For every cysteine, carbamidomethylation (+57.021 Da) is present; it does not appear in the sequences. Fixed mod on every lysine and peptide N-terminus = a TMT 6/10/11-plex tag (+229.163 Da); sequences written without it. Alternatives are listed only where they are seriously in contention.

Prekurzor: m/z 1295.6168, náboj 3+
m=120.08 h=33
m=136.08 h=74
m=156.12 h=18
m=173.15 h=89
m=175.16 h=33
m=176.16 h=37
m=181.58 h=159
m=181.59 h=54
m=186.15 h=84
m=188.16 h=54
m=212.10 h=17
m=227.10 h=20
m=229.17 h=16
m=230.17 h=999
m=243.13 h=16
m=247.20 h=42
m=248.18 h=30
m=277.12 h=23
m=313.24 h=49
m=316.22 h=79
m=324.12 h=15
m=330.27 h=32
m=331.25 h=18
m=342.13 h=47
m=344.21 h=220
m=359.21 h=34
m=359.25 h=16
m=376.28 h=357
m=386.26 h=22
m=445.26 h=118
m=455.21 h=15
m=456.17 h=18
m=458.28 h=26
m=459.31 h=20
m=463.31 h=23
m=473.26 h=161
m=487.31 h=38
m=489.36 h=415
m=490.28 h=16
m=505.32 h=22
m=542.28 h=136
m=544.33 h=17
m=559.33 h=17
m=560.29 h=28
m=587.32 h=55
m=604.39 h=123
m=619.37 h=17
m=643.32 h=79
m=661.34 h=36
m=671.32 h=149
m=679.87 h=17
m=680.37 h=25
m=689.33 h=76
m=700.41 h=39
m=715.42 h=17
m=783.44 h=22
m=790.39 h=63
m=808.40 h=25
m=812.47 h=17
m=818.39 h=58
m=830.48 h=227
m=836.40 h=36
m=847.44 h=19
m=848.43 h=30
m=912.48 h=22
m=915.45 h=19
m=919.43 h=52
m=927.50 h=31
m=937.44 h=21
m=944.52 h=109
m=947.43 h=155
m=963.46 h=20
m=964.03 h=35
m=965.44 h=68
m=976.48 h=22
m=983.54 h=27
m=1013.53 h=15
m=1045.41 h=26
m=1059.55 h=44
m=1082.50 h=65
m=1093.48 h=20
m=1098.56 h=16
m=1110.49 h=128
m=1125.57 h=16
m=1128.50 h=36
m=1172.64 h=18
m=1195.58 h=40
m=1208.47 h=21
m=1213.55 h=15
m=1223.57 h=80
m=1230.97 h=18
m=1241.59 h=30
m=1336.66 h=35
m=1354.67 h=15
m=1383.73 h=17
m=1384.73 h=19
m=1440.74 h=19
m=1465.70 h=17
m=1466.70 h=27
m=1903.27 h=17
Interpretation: NES(+79.97)EFEYLLELS(+79.97)DKEGPNLDNPEDLK (99%)
Mods: phosphorylation on S3 and phosphorylation on S12
Chemical formula: C156[13C]12H263N34[15N]3O63P2
Precursor mass error: -0.4 ppm
Explained intensity: 68%
Bond coverage: 14 of 25
Precursor neutral mass: 3883.829 Da
Stretches of unproven order: S3-E6, L8-D13, K14-E15, P17-N18, P22-E23
Peaks accounted for: 120.08 F immonium, 136.08 Y immonium, 212.10 int. PN, 227.10 int. PE, 230.17 tag ion, 243.13 int. LE, 277.12 int. EF, 316.22 a1, 324.12 int. PED-H2O, 342.13 int. PED, 344.21 b1, 359.25 y1-NH3, 376.28 y1, 445.26 a2, 455.21 int. PEDL, 456.17 int. DNPE, 459.31 int. KE-CO, 473.26 b2, 487.31 int. KE, 489.36 y2, 542.28 b3-H3PO4, 544.33 int. KEG, 604.39 y3, 671.32 b4-H3PO4, 715.42 y4-H2O, 812.47 y5-H2O, 818.39 b5-H3PO4, 830.48 y5, 927.50 y6-NH3, 944.52 y6, 947.43 b6-H3PO4, 964.03 y13(2+), 1045.41 b6, 1059.55 y7, 1110.49 b7-H3PO4, 1172.64 y8, 1208.47 b7, 1223.57 b8-H3PO4, 1336.66 b9-H3PO4, 1383.73 y10, 1384.73 y10 13C, 1440.74 y11, 1465.70 b10-H3PO4, 1466.70 b10-H3PO4 13C

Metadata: This one is from Plasmodium falciparum 3D7. Conditions of this sample: strain: 3D7 DiCre PP7-HA:loxP; material: schizonts (saponin-lysed parasite pellet); medium: RPMI 1640 with Albumax II in human erythrocytes; extract: SMOAC phosphopeptide enrichment, basic reversed-phase fractionation; tmt channels: vehicle (DMSO) vs rapamycin-induced PP7 disruption, 5 each; fraction: fraction 4. Proteolysis: trypsin. For these measurements the instrument was Orbitrap Eclipse and fragmentation was done by HCD.